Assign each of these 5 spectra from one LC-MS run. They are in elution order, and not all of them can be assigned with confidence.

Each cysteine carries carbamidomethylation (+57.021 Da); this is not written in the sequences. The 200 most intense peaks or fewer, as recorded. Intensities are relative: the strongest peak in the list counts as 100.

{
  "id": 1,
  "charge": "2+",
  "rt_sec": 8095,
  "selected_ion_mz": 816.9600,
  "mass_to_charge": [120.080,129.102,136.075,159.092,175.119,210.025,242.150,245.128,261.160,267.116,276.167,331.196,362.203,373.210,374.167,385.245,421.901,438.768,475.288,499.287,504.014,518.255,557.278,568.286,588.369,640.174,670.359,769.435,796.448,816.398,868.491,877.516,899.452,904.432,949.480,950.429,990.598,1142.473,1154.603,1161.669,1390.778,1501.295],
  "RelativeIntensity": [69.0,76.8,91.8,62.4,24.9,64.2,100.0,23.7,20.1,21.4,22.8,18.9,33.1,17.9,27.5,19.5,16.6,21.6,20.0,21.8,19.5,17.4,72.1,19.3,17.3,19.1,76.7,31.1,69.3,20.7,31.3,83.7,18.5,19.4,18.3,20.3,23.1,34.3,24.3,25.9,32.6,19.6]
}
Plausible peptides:
1) LQTQNGLAAFLLNTK at M+1 (secure)
Bonds covered: 7 of 14
Explained peaks:
362.203,y3
475.288,y4
588.369,y5
877.516,y8
990.598,y9
1161.669,y11
1390.778,y13
242.150,b2
129.102,y1-H2O
120.080,imm. F

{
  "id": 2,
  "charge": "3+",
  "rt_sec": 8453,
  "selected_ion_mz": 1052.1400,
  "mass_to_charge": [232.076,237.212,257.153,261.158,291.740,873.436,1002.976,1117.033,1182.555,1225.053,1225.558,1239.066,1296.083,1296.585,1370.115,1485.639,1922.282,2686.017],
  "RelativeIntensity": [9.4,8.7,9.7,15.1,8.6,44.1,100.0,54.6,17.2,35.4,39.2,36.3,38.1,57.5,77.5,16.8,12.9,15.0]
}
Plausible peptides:
1) IAACFDN(+0.98)EEVGSDSAMGASSSFTEFVLRR (uncertain)
Explained peaks:
873.436,y16++
1002.976,y19++
1117.033,y21++
1239.066,y23++
1370.115,y25++
1485.639,y27++
232.076,int(AC)

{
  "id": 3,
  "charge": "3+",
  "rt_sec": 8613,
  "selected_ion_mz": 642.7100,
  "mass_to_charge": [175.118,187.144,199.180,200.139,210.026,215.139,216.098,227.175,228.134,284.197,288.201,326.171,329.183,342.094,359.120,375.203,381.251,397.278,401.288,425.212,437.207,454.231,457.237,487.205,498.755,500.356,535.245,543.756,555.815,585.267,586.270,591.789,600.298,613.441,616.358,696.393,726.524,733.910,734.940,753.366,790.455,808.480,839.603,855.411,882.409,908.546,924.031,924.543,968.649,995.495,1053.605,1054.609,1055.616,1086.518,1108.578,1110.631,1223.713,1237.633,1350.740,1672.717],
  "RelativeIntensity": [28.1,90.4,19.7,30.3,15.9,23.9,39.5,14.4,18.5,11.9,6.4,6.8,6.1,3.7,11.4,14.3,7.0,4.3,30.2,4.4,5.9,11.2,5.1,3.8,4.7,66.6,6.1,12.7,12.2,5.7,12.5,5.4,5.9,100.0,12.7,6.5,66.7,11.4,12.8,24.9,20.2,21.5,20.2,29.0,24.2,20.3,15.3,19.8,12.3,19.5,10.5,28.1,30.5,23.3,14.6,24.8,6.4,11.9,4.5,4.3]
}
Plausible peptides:
1) SQLQKENEELLLVLLR at M+1 (secure)
Bonds covered: 11 of 15
Explained peaks:
175.118,y1
288.201,y2
401.288,y3
500.356,y4
613.441,y5
726.524,y6
839.603,y7
968.649,y8
734.940,y12++
216.098,b2
329.183,b3
457.237,b4
1086.518,b9
543.756,b9++
600.298,b10++
790.455,y13-NH3++
535.245,b9-NH3++
591.789,b10-NH3++
199.180,int(LL-CO)
227.175,int(LL)

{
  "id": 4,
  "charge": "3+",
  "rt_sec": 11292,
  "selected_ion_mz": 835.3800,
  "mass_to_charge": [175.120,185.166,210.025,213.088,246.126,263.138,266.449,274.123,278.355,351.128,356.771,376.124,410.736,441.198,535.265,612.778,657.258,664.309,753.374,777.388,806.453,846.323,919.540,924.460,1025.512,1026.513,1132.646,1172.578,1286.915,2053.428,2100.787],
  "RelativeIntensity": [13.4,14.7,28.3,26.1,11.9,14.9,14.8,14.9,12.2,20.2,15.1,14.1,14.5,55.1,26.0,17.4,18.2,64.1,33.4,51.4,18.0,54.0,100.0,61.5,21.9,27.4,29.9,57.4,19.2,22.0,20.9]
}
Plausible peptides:
1) CLVDDDQPDSSVFTFIESCLR at M+1 (probable)
Bonds covered: 9 of 20
Explained peaks:
175.120,y1
535.265,y4
664.309,y5
777.388,y6
924.460,y7
1025.512,y8
1172.578,y9
274.123,b2
846.323,b7
246.126,a2
213.088,int(PD)
1026.513,y8 isotope

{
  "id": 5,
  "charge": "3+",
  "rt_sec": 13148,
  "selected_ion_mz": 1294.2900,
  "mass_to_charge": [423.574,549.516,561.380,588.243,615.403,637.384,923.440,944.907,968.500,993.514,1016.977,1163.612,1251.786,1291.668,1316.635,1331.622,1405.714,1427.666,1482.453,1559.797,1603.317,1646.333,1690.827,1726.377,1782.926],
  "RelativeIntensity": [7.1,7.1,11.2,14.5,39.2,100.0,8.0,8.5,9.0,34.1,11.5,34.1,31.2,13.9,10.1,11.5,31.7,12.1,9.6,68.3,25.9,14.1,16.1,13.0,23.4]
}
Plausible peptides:
1) EVDAHQFNLNYIGMDGNIACLVNGAGLAMATMDLIK at M+1 (outside chance)
2) EVDAHQFNLN(+0.98)YIGMDGNIACLVNGAGLAMATMDLIK (outside chance)
3) EVDAHQFN(+0.98)LNYIGMDGNIACLVNGAGLAMATMDLIK (outside chance)
Explained peaks (first sequence):
993.514,y9
1163.612,y11
1291.668,y13
1405.714,y14
1427.666,b12-NH3

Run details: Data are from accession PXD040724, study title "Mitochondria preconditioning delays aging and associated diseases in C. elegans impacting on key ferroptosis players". The sample under study is from Caenorhabditis elegans. The study asks whether mild iron depletion, through frataxin silencing or the iron chelator bipyridine, protects C. elegans against hypoxia-, age- and proteotoxicity-induced neuromuscular decline, possibly by counteracting ferroptosis. Proteomics of worm lysates was used to examine the mechanism. About 4000 worms per sample lysed with a TissueLyser II, in-solution tryptic digestion, micro-SPE clean-up, LC-MS/MS on a Q Exactive. Conditions of this sample: material: whole worms; extract: tryptic digest of worm lysate. The protease used was trypsin. Mass spectrometer: Q Exactive.